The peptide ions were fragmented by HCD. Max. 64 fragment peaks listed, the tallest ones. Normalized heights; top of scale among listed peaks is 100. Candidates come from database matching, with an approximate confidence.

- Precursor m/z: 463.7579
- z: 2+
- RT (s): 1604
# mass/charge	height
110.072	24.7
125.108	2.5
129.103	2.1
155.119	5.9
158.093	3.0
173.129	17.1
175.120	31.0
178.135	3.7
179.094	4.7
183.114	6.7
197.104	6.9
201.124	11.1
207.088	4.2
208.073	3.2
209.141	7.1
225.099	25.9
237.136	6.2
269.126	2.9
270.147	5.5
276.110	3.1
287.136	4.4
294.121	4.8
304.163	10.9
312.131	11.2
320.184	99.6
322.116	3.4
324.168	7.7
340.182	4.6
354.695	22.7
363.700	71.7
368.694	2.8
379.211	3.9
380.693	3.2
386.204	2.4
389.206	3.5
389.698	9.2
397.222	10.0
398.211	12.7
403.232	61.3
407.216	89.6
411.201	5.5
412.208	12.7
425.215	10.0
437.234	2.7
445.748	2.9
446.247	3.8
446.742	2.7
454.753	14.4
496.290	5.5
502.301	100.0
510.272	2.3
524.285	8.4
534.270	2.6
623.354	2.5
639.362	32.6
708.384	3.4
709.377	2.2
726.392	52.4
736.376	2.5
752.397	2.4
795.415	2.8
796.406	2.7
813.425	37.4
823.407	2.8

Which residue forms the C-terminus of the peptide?
R, arginine.

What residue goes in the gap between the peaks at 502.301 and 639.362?
The residue mass of histidine (H) is 137.059, which matches the gap of 137.061.

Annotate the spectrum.
110.07 [H immonium], 158.09 [y1-NH3], 173.13 [a2], 175.12 [y1], 183.11 [b2-H2O], 197.10 [internal SH-CO], 201.12 [b2], 207.09 [internal SH-H2O], 209.14 [internal HV-CO], 225.10 [internal SH], 237.14 [internal HV], 270.15 [b3-H2O], 287.14 [y2-NH3], 294.12 [internal SSH-H2O], 304.16 [y2], 312.13 [internal SSH], 320.18 [y5++], 324.17 [internal SHV], 354.70 [y6-H2O++], 363.70 [y6++], 386.20 [y3-NH3], 397.22 [a4], 398.21 [y7-H2O++], 403.23 [y3], 407.22 [y7++], 411.20 [internal SSHV], 425.22 [b4], 454.75 [precursor-H2O++], 496.29 [a5], 502.30 [y4], 524.29 [b5], 623.35 [b6], 639.36 [y5], 708.38 [y6-H2O], 726.39 [y6], 752.40 [b7], 795.42 [y7-H2O], 796.41 [y7-NH3], 813.43 [y7]

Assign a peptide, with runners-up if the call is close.
#1 LSSHVVER, probability 0.99

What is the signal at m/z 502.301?
It is y4 at m/z 502.301: the last 4 residues (VVER), charge 1+.

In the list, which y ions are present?
y1, y2, y3, y4, y5, y6 and y7.

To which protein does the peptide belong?
Zinc finger protein 670 (ZNF670, Q9BS34), residues 63 to 70.